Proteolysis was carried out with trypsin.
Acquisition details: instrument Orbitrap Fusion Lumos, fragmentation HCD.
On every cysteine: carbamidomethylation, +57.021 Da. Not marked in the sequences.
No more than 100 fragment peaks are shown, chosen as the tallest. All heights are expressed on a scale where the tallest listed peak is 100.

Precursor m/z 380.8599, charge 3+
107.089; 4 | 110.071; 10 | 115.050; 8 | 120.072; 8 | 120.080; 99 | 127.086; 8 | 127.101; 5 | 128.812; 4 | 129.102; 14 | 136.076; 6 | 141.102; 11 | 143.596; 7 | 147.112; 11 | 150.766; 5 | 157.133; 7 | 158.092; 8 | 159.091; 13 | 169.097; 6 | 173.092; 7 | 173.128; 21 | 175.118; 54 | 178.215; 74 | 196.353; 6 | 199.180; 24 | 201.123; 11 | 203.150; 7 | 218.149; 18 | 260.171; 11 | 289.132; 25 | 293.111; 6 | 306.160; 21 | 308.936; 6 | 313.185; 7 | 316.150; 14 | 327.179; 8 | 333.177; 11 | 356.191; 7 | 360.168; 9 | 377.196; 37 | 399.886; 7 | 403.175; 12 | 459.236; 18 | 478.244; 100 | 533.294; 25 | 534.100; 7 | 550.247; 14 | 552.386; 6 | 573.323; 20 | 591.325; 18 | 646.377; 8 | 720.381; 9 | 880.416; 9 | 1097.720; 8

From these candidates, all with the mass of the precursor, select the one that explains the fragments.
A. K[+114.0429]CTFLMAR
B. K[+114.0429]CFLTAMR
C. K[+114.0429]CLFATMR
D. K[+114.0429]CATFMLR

B
Matched b and y ions stand at 3 for A, 7 for B, 4 for C and 2 for D.

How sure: 0.99
Fragment ions: 175.118 [y1]; 306.160 [y2]; 377.196 [y3]; 478.244 [y4]; 591.325 [y5]; 403.175 [b2]; 550.247 [b3]; 158.092 [y1-NH3]; 289.132 [y2-NH3]; 360.168 [y3-NH3]; 573.323 [y5-H2O]; 720.381 [y6-H2O]; 880.416 [y7-H2O]; 173.092 [TA internal]; 120.080 [immonium F]